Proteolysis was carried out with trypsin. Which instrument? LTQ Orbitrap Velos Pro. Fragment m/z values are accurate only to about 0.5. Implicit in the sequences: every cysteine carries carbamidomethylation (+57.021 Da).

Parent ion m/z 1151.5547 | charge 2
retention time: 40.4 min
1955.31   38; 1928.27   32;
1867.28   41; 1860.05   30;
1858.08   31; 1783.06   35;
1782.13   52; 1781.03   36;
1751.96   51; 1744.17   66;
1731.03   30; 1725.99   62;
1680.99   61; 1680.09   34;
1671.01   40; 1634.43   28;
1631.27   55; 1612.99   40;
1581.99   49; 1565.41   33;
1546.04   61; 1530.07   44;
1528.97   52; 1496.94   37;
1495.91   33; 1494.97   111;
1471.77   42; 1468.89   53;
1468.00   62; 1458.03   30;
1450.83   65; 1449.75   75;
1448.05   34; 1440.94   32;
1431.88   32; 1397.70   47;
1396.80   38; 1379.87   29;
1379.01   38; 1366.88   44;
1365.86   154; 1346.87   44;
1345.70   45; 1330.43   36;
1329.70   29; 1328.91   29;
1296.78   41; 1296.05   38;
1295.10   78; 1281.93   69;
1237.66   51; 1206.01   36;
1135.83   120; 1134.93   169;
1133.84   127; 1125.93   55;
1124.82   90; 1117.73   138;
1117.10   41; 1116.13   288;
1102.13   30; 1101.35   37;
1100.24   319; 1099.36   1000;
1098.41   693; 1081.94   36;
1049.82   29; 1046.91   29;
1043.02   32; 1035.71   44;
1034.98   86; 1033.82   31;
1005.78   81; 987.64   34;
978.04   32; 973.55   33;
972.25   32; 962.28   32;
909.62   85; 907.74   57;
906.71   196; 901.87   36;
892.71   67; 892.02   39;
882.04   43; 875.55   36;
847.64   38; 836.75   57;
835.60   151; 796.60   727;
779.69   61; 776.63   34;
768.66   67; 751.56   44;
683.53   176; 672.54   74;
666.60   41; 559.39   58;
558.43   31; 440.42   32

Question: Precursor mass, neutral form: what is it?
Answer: Mass (neutral) 2301.095 Da, computed as (m/z − 1.00728) × 2.

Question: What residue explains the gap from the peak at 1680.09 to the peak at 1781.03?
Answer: Difference 100.94, in line with threonine (T) (residue mass 101.05).

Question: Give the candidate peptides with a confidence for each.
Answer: SFLSSTGQEACEVAYINALNK (confidence 99%)

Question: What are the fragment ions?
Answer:
672.54	y6
683.53	y12²⁺
835.60	y7
836.75	y7+i
906.71	y8
907.74	y8+i
909.62	a9
1005.78	y9
1034.98	y19²⁺
1099.36	y20-H2O²⁺
1117.73	y10-NH3
1134.93	y10
1135.83	y10+i
1365.86	y12
1366.88	y12+i
1396.80	b13
1449.75	b14-H2O
1468.00	b14
1468.89	b14+i
1494.97	y13
1495.91	y13+i
1612.99	b15-H2O
1680.09	y15
1725.99	b16-H2O
1744.17	b16
1781.03	y16
1858.08	b17

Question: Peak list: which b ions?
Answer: b13, b14, b16 and b17.

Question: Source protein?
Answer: Pyruvate dehydrogenase E1 component subunit alpha (pdhA, A0AAE2EIG2, Mycoplasma mycoides), residues 66 to 86.

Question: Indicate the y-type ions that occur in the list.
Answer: y6, y7, y8, y9, y10, y12, y13, y15, y16 and y19.